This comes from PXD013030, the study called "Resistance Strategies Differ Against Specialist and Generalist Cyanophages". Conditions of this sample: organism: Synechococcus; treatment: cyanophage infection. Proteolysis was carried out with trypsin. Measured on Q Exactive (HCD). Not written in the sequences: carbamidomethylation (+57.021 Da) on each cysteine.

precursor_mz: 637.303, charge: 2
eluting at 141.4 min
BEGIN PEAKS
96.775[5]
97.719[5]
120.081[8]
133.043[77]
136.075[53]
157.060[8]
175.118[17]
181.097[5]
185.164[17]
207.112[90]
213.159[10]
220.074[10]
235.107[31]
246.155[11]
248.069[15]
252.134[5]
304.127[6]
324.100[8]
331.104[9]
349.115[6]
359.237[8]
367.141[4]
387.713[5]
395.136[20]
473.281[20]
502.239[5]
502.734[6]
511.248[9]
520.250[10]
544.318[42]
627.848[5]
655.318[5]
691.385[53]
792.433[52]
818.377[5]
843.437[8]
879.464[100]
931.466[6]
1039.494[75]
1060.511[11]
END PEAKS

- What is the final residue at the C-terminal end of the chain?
  The residue is arginine (R).

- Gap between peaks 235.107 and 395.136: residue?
  Measured gap 160.029 versus residue mass 160.031: a match to cysteine (C) with carbamidomethylation.

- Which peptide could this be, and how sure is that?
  {"AYCSTFANLAR": "99%"}

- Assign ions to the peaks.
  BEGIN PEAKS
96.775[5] ?
97.719[5] ?
120.081[8] immonium F
133.043[77] immonium C(cam)
136.075[53] immonium Y
157.060[8] ?
175.118[17] y1
181.097[5] ?
185.164[17] ?
207.112[90] a2
213.159[10] ?
220.074[10] internal CS-CO
235.107[31] b2
246.155[11] y2
248.069[15] internal CS
252.134[5] ?
304.127[6] ?
324.100[8] internal YC
331.104[9] internal CST-H2O
349.115[6] internal CST
359.237[8] y3
367.141[4] a3
387.713[5] y7-H2O²⁺
395.136[20] b3
473.281[20] y4
502.239[5] ?
502.734[6] ?
511.248[9] y9-H2O²⁺
520.250[10] y9²⁺
544.318[42] y5
627.848[5] ?
655.318[5] ?
691.385[53] y6
792.433[52] y7
818.377[5] ?
843.437[8] ?
879.464[100] y8
931.466[6] ?
1039.494[75] y9
1060.511[11] ?
END PEAKS

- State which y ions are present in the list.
  y1, y2, y3, y4, y5, y6, y7, y8 and y9.

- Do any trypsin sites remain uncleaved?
  Zero missed sites.

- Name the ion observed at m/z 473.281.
  Peak at m/z 473.281, assigned y4: the last 4 residues (NLAR), charge 1+.

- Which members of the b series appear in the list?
  b2 and b3.